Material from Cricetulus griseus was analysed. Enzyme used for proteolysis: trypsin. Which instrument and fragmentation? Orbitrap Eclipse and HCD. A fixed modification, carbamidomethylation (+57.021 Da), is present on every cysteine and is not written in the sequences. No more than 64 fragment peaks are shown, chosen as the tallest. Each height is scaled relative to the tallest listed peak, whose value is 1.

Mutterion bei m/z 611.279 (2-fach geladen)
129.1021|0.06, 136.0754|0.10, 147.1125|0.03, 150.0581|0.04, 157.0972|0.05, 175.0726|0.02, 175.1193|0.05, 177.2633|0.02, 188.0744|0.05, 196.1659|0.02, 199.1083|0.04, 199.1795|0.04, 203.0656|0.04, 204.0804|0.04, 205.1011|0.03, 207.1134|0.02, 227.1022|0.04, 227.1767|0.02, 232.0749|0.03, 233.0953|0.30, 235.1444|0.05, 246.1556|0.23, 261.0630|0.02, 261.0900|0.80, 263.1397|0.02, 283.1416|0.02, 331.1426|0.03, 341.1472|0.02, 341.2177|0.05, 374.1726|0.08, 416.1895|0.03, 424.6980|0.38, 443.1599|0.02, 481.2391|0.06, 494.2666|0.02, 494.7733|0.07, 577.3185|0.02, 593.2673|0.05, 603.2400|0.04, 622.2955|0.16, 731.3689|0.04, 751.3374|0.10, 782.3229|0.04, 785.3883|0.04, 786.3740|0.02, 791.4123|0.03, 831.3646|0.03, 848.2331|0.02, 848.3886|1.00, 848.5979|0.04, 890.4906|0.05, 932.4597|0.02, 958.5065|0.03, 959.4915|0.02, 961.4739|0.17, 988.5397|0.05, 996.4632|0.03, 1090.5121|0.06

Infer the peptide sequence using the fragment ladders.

Taking the precursor at m/z 611.279 with its charge of 2+, we get a neutral mass of 1220.543 Da.

y series | from C-terminus | start H2O + H+ (19.018):
y1 175.1193: +156.1015 = R
y2 246.1556: +71.0363 = A
y ion 622.2955: +376.1399 = residues not identified by this step
y ion 751.3374: +129.0419 = E
y ion 848.3886: +97.0512 = P
y ion 961.4739: +113.0853 = L/I
y ion 1090.5121: +129.0382 = E
Final y -> MH+: 131.04 = M

From a start of one proton (1.007), the b ions read from the N-terminal end:
b2 261.0900: +260.0827 = perhaps E + M (order unknown)
b3 374.1726: +113.0826 = L/I

Putting the steps together: MELPE(376.1399 Da)AR. This is not a full sequence. Mass does not tell L from I, so L stands for either.

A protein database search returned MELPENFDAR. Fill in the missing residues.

376.1399 Da is NFD, whose residues add up to 376.138.
Peptide mass: 1220.550 Da (calculated).

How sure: 0.99
Identified fragments: 175.12 y1, 199.11 internal PE-CO, 227.10 internal PE, 233.10 a2, 246.16 y2, 261.09 b2, 341.15 internal PEN, 374.17 b3, 416.19 y7-NH3²⁺, 424.70 y7²⁺, 481.24 y8²⁺, 603.24 internal PENFD, 622.30 y5, 751.34 y6, 831.36 y7-NH3, 848.39 y7, 961.47 y8, 1090.51 y9